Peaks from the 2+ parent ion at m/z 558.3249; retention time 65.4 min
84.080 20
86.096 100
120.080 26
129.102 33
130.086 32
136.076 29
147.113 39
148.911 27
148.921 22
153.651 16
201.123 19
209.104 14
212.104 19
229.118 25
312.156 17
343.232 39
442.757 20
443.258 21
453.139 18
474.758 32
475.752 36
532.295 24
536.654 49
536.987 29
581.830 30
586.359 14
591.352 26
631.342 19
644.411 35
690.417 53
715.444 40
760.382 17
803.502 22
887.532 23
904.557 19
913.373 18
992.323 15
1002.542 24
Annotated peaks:
147.11,y1 +K
343.23,y3 +PV
591.35,y5 +TF
690.42,y6 +V
803.50,y7 +I
904.56,y8 +T
212.10,b2 +NP
129.10,y1-H2O
130.09,y1-NH3
887.53,y8-NH3
84.08,immonium K-NH3
86.10,immonium L/I
120.08,immonium F
Top candidate: NPTIVTFPVK, 99%
Mods: none | Precursor mass error: -3.0 ppm | Intensity explained: 42% | Bonds covered: 6 of 9 | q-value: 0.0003 | Neutral mass: 1114.635 Da

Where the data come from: Material from Toxoplasma gondii ME49 was analysed. The sample: strain: ME49; extract: in-gel tryptic digest. Proteins were proteolysed with trypsin. Acquisition instrument: Orbitrap Eclipse.